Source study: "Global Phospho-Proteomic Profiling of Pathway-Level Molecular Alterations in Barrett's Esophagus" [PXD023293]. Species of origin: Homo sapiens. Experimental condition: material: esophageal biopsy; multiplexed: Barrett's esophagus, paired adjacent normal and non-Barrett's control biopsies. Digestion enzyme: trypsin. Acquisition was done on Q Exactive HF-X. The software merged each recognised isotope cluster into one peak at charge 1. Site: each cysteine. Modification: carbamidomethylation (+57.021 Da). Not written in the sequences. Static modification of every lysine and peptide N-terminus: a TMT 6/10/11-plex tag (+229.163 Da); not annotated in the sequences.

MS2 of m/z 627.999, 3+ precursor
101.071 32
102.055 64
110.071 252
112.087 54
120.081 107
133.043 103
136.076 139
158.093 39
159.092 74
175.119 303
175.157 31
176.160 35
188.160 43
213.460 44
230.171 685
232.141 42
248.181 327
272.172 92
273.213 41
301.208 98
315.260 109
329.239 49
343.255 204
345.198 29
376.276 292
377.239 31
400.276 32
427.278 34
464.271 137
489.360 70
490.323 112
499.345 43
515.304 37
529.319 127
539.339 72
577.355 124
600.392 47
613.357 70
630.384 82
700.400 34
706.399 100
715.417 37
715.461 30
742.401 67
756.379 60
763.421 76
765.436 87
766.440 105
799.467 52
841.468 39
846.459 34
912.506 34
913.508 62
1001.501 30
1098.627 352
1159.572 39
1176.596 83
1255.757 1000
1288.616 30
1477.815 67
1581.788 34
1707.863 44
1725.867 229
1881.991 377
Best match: AYLEGTCVEWLRR (confidence 0.99)
PTMs: only the fixed ones | Formula: C81[13C]4H133N22[15N]O23S | Backbone bonds with an ion: 7 of 12 | Protein: HLA class I histocompatibility antigen, C alpha chain (HLA-C, P10321) | Protein positions: 182-194 | Species: Homo sapiens | Precursor neutral mass: 1880.975 Da | Residues whose order the peaks leave open: T6-E9, W10-R12
Peak identities: 230.171 tag ion; 1881.991 precursor; 175.119 y1; 136.076 immonium Y; 464.271 b2; 577.355 b3; 133.043 immonium C(cam); 706.399 b4; 301.208 b1; 1176.596 y9; 630.384 y4; 763.421 b5; 159.092 immonium W; 613.357 y4-NH3; 742.401 y5-NH3; 102.055 immonium E; 112.087 immonium R-NH3; 1707.863 b12; 273.213 a1; 841.468 y6-NH3; 1159.572 y9-NH3; 158.093 y1-NH3; 846.459 b6-H2O; 1581.788 y12; 427.278 y3-NH3; 1001.501 y7-NH3; 1288.616 y10-NH3